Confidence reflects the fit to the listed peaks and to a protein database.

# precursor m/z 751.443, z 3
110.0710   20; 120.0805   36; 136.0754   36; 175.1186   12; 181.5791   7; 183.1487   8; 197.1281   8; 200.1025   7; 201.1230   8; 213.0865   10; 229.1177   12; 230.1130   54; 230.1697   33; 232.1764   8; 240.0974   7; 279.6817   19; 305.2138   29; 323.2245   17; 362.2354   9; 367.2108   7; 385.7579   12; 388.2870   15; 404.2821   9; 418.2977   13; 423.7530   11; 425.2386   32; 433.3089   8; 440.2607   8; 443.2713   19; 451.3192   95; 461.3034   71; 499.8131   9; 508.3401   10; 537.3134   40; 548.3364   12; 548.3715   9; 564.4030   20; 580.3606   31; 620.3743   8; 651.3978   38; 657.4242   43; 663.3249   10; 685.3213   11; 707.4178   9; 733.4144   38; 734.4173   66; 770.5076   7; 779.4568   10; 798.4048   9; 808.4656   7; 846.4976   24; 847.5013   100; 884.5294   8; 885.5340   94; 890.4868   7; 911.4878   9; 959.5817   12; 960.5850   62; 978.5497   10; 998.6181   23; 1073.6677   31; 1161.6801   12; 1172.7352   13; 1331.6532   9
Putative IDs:
- [+304.2071]-GVPVLDLYLAQQAEK[+304.2071] (firm)
Elemental formula: C91[13C]14H172N20[15N]4O29; Theoretical neutral mass: 2251.3073 Da; Matched intensity: 41%; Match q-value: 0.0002
Fragment assignments: 451.3192 is y1 | 580.3606 is y2 | 651.3978 is y3 | 779.4568 is y4 | 978.5497 is y6 | 362.2354 is b1 | 461.3034 is b2 | 657.4242 is b4 | 770.5076 is b5 | 885.5340 is b6 | 998.6181 is b7 | 1161.6801 is b8 | 890.4868 is y5-17 | 537.3134 is y7-18(2+) | 433.3089 is a2 | 425.2386 is int(PVLD) | 136.0754 is imm. Y | 305.2138 is tag ion

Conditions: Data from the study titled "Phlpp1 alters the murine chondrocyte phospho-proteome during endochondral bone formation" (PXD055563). The material is from Mus musculus. Sample conditions: material: chondrocytes; extract: total protein (unenriched); fraction: 02. enzyme=trypsin. Data acquired on Orbitrap Fusion Lumos.